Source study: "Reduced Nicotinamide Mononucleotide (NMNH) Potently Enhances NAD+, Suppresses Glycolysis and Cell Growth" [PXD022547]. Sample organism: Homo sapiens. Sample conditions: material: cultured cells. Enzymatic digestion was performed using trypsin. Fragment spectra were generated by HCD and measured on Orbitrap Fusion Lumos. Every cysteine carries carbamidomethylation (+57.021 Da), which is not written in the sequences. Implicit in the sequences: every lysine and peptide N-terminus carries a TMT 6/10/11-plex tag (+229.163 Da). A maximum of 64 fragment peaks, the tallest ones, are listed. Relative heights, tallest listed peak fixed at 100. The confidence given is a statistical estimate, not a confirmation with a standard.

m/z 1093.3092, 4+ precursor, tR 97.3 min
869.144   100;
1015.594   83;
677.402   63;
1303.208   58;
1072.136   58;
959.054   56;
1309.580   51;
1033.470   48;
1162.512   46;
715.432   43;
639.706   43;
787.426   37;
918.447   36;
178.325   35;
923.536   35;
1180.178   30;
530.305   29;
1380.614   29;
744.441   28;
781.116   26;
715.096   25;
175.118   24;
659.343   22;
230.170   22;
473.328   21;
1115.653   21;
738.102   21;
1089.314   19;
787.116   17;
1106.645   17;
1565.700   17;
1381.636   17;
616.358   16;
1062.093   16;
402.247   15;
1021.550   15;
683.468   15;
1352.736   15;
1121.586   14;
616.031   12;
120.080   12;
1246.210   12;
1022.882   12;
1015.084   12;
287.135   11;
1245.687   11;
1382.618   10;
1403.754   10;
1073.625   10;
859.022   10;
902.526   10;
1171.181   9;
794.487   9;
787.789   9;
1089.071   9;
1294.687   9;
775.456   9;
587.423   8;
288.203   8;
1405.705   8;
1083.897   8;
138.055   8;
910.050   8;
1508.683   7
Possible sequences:
1. KLAMAKQEEEALLSEMDVTGQAFEDMQEQNIR | very high
Formula: C178[13C]12H312N45[15N]3O62S3; Calculated monoisotopic mass: 4369.2212 Da; Mass error: -3.1 ppm; Share of listed intensity explained: 73%; Cleavages seen: 24 of 31; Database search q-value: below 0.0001; From protein: E3 ubiquitin-protein ligase BRE1A (RNF20, Q5VTR2); Species: Homo sapiens; Neutral mass: 4369.208 Da
Peak annotations: 120.080: F immonium | 175.118: y1 | 230.170: tag ion | 287.135: int TGQ | 288.203: y2 | 402.247: y3 | 530.305: y4 | 587.423: b1 | 616.031: b10 3+ | 639.706: b11 3+ | 659.343: y5 | 677.402: b12 3+ | 715.096: b13 3+ | 715.432: b13 3+ M+1 | 787.116: b15 3+ | 794.487: b8 2+ | 859.022: b9 2+ | 869.144: b17 3+ | 918.447: y7 | 923.536: b10 2+ | 959.054: b11 2+ | 1015.594: b12 2+ | 1033.470: y8 | 1072.136: b13 2+ | 1106.645: b14-H2O 2+ | 1115.653: b14 2+ | 1162.512: y9 | 1171.181: b15-H2O 2+ | 1180.178: b15 2+ | 1245.687: b16 2+ | 1294.687: b17-NH3 2+ | 1303.208: b17 2+ | 1309.580: y10 | 1352.736: b18 2+ | 1380.614: y11 | 1508.683: y12 | 1565.700: y13